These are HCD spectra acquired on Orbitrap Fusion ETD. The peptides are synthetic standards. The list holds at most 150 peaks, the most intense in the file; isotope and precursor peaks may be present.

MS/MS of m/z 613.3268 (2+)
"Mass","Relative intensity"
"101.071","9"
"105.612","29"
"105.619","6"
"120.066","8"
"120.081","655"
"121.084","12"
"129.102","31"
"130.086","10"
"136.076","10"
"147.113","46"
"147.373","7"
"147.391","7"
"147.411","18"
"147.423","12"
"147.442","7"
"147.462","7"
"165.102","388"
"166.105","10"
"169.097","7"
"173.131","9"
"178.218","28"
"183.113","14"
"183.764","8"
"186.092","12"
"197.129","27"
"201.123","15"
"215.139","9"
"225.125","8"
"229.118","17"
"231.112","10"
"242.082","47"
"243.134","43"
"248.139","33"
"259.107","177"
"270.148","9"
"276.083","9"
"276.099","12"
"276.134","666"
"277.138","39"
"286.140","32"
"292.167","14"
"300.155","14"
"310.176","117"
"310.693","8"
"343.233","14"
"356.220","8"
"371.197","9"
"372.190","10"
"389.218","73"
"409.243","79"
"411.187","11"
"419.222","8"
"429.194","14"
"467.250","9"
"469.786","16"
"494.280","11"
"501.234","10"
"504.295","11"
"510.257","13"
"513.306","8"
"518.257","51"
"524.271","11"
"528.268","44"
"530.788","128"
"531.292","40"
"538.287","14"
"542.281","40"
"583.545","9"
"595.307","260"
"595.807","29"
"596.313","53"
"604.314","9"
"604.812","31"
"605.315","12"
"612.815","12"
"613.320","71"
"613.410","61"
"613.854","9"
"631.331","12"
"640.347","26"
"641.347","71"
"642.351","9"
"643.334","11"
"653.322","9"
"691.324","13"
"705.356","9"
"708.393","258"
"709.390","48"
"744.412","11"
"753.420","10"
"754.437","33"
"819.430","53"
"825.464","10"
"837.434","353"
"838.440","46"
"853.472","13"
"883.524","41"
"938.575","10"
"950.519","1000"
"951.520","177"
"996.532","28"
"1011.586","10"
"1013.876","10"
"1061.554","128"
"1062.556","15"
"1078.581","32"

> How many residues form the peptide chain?
Peptide length = 10 residues.

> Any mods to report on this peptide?
Negative.

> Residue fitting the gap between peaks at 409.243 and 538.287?
Observed 129.044, residue mass 129.043, matched to glutamate (E).

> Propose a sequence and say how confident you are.
FQLEIGEVYK
Est. probability: 99%

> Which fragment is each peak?
y1 = 147.113 | y2 = 310.176 | y3 = 409.243 | y4 = 538.287 | y5 = 595.307 | y6 = 708.393 | y7 = 837.434 | y7(2+) = 419.222 | y8 = 950.519 | y9 = 1078.581 | b2 = 276.134 | b3 = 389.218 | b4 = 518.257 | y1-H2O = 129.102 | y1-NH3 = 130.086 | y2-H2O = 292.167 | y7-H2O = 819.430 | y8-NH3(2+) = 467.250 | y9-H2O(2+) = 530.788 | b2-NH3 = 259.107 | b3-NH3 = 372.190 | b4-NH3 = 501.234 | a2 = 248.139 | p-H2O(2+) = 604.314 | p-NH3(2+) = 604.812 | p(2+) = 613.320 | internal-EV-CO = 201.123 | internal-LE-CO = 215.139 | internal-LE-H2O = 225.125 | internal-EV = 229.118 | internal-LE = 243.134 | internal-GEV = 286.140 | internal-EIG = 300.155 | internal-LEI = 356.220 | internal-QLE = 371.197 | internal-EIGE = 429.194 | imm Q = 101.071 | imm F = 120.081 | imm Y = 136.076 | imm F 13C = 121.084 | b2 13C = 277.138 | y9-H2O(2+) 13C = 531.292 | y5 13C = 596.313 | p-NH3(2+) 13C = 605.315 | y6 13C = 709.390 | y7 13C = 838.440 | y8 13C = 951.520

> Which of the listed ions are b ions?
b2, b3 and b4.

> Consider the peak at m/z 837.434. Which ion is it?
The peak at m/z 837.434 belongs to y7, i.e. the last 7 residues (EIGEVYK), charge 1+.

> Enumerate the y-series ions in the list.
y1, y2, y3, y4, y5, y6, y7, y8 and y9.

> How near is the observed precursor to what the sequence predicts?
Error 0.0 ppm vs. calculated m/z 613.3268.